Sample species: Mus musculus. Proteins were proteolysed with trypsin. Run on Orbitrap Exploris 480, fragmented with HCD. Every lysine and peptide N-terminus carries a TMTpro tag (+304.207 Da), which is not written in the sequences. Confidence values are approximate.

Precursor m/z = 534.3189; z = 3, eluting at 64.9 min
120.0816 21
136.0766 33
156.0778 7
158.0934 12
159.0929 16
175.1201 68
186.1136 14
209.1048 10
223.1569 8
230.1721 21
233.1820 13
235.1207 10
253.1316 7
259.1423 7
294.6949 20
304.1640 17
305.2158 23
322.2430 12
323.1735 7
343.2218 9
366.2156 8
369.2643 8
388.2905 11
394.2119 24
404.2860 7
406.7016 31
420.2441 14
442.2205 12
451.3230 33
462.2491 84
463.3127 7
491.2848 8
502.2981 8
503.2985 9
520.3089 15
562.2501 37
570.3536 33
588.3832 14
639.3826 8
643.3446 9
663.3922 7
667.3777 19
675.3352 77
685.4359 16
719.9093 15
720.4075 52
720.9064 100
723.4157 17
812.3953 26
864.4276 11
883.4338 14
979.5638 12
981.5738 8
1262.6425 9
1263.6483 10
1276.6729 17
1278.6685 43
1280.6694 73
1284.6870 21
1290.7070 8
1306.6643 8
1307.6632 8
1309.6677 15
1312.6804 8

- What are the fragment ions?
  158.0934 is y1-NH3, 159.0929 is immonium W, 175.1201 is y1, 259.1423 is y2-NH3, 305.2158 is intact tag, 369.2643 is b1(2+), 462.2491 is y3, 570.3536 is b5(2+), 663.3922 is b6(2+), 864.4276 is y7

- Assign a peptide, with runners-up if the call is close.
  KVTSDWTR
Reliability: 0.90